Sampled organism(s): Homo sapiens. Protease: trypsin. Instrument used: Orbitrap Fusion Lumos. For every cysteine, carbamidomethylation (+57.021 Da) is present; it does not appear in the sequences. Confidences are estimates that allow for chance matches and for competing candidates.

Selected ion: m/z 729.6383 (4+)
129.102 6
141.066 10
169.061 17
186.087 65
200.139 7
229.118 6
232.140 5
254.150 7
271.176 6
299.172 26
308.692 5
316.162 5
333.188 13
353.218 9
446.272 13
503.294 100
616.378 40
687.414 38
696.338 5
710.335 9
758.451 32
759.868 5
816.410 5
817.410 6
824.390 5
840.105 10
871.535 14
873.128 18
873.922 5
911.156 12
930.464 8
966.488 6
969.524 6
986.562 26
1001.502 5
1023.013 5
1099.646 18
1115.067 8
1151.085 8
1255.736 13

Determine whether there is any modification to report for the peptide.
Negative.

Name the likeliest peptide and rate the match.
1. ANIVDQSHLHDSSQKGVIDLAALGITGR - 0.99

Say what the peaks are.
| m/z | ion |
|---|---|
| 169.061 | b2-NH3 |
| 186.087 | b2 |
| 229.118 | internal ID |
| 232.140 | y2 |
| 271.176 | a3 |
| 299.172 | b3 |
| 308.692 | y6 2+ |
| 316.162 | y3-NH3 |
| 333.188 | y3 |
| 446.272 | y4 |
| 503.294 | y5 |
| 616.378 | y6 |
| 687.414 | y7 |
| 758.451 | y8 |
| 840.105 | y24 3+ |
| 871.535 | y9 |
| 873.128 | y25 3+ |
| 969.524 | y19 2+ |
| 986.562 | y10 |
| 1023.013 | b19 2+ |
| 1099.646 | y11 |
| 1115.067 | b21 2+ |
| 1255.736 | y13 |

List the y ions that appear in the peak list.
y2, y3, y4, y5, y6, y7, y8, y9, y10, y11, y13, y19, y24 and y25.

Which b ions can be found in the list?
b2, b3, b19 and b21.

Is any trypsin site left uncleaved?
1, located after K15.

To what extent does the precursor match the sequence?
Expected m/z 729.6388; deviation -0.7 ppm.